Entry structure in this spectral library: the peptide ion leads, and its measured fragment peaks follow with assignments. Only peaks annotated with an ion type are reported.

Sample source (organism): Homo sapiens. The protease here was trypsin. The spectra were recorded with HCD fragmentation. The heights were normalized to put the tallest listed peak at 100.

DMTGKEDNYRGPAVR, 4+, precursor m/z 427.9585
102.056 : 27 imm E
104.053 : 15 imm M
112.088 : 17 imm R-NH3
136.076 : 100 imm Y
157.109 : 13 y1-H2O
158.093 : 19 y1-NH3
175.119 : 86 y1
219.080 : 56 a2
311.183 : 22 int(RGP)
409.736 : 18 y7^2
454.570 : 16 y12^3
466.758 : 44 y8^2
499.300 : 30 y5
524.271 : 35 y9^2
579.791 : 14 y10-H2O^2
580.289 : 17 y10-H2O^2 M+1
588.792 : 92 y10^2
652.839 : 15 y11^2
681.350 : 22 y12^2
Confidence: 99%

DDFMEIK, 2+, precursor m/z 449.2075
120.082 : 100 imm F
129.104 : 12 y1-H2O
130.088 : 16 y1-NH3
147.115 : 29 y1
203.069 : 42 a2
215.141 : 4 int(EI-CO)
231.064 : 31 b2
233.098 : 4 int(ME-CO)
242.189 : 5 y2-H2O
243.137 : 2 int(EI)
251.124 : 17 int(FM-CO)
260.200 : 46 y2
261.093 : 22 int(ME)
279.119 : 15 int(FM)
371.234 : 29 y3-H2O
374.176 : 4 int(MEI)
378.133 : 10 b3
389.244 : 18 y3
408.164 : 29 int(FME)
520.286 : 66 y4
667.356 : 65 y5
782.383 : 6 y6
Confidence: 99%